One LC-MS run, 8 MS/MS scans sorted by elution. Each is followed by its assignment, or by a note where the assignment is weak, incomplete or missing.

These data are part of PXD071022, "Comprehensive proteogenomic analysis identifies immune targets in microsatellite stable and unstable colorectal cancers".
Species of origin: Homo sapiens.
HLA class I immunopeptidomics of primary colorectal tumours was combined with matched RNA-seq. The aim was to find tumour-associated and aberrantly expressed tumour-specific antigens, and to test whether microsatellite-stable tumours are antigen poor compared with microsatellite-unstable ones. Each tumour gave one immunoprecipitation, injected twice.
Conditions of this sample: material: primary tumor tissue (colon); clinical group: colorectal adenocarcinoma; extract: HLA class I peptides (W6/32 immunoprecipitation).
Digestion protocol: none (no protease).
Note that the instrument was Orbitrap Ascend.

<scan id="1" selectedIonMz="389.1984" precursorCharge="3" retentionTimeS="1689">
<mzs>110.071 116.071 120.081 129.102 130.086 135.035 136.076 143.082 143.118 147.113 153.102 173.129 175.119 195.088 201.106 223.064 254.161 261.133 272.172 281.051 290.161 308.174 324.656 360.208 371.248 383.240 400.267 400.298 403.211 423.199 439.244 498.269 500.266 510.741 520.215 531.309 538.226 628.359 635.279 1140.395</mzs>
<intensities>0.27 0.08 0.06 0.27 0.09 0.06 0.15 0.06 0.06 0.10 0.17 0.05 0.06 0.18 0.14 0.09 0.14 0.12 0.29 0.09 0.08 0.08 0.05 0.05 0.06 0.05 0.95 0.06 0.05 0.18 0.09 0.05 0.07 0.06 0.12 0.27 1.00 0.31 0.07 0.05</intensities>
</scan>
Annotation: none
Proposed peptide: no confident match

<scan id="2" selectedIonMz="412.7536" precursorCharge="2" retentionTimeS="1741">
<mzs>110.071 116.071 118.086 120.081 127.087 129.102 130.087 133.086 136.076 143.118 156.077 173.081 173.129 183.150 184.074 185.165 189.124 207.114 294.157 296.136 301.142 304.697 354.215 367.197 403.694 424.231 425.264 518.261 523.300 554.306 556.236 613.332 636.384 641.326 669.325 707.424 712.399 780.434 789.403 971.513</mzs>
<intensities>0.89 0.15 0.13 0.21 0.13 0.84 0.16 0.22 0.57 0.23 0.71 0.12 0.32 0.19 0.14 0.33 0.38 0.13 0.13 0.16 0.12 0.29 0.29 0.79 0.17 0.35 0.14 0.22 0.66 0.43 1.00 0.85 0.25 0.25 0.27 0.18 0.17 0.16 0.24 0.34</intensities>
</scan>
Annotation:
ion	m/z
y_1 +V	118.09
y_2 +A	189.12
b_4	424.23
b_5 +V	523.30
b_6 +I	636.38
b_7 +A	707.42
b_7++	354.22
int. GHV	294.16
int. TGH	296.14
immonium H	110.07
Proposed peptide: KTGHVIAV
Chance of being right: 0.75
Other possibilities: other (confidence 0.25)

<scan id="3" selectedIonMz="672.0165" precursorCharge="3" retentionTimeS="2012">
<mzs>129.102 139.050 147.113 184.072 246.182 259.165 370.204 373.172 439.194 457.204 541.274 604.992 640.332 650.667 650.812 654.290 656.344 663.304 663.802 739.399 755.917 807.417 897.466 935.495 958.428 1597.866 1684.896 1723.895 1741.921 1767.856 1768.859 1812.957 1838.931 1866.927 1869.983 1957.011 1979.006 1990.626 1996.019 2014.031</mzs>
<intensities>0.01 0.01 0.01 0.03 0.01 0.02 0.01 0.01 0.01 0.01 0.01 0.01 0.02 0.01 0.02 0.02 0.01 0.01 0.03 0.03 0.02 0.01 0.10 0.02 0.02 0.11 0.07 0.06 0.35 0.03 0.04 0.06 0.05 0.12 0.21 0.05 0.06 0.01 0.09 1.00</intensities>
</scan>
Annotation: none
Proposed peptide: none found

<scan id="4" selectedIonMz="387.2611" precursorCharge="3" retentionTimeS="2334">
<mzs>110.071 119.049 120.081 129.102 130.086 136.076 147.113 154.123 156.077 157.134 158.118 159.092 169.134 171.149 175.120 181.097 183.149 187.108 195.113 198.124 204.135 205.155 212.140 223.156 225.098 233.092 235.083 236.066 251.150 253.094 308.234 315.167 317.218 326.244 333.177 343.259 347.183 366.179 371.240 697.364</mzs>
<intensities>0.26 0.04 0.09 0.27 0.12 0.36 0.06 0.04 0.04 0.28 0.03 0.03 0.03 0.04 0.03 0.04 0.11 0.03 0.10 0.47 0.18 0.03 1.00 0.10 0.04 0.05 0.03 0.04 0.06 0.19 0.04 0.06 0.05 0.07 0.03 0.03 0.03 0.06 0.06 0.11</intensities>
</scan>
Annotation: none
Proposed peptide: not identified

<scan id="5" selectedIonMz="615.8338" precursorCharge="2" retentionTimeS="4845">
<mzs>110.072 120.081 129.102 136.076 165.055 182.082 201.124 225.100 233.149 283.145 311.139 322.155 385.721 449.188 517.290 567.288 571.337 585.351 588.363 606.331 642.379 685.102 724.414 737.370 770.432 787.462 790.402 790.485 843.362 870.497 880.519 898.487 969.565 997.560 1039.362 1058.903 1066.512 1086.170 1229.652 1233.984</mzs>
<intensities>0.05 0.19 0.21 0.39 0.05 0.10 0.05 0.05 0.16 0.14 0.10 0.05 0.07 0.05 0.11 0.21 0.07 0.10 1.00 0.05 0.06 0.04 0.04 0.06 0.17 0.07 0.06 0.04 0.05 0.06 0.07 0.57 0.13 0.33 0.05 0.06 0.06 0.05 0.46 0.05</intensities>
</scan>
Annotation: none
Proposed peptide: none found

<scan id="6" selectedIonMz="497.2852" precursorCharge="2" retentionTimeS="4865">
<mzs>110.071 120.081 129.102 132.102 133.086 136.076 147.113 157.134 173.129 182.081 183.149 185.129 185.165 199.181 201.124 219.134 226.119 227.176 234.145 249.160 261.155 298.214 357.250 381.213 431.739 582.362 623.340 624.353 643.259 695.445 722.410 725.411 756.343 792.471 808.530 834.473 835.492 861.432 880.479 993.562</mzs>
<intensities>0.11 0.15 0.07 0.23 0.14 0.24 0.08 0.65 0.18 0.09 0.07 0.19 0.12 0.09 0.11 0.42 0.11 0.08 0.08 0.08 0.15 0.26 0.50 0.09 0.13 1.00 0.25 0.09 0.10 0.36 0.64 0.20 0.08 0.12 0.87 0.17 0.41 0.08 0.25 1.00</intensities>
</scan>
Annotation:
ion	m/z
y_1 +K	147.11
y_2 +S	234.15
y_3 +F	381.21
y_5 +EI	623.34
y_6 +V	722.41
y_7 +I	835.49
y_1-H2O	129.10
precursor	993.56
immonium F	120.08
Proposed peptide: SAIVEIFSK
Chance of being right: 0.98

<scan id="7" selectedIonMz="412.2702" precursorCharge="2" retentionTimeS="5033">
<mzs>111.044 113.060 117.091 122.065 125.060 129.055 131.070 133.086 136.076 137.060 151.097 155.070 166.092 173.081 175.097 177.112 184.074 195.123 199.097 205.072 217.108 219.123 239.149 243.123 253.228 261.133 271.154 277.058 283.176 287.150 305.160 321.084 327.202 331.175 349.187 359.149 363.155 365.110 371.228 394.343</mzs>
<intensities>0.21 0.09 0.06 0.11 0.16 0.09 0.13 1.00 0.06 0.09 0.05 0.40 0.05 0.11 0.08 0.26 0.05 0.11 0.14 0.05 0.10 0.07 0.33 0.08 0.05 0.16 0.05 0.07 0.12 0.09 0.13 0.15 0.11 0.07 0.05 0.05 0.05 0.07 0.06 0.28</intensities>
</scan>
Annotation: none
Proposed peptide: none found

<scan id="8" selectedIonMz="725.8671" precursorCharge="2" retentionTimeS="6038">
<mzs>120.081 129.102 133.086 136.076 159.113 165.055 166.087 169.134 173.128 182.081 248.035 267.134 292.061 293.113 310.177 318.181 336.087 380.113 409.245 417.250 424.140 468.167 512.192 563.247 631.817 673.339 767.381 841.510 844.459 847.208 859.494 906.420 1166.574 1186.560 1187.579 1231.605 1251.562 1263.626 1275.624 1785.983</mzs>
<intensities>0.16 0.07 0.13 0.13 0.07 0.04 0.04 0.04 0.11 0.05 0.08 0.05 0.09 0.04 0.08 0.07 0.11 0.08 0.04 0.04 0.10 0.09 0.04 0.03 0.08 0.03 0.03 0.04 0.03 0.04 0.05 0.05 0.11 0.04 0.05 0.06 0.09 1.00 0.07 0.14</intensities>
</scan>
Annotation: none
Proposed peptide: unidentified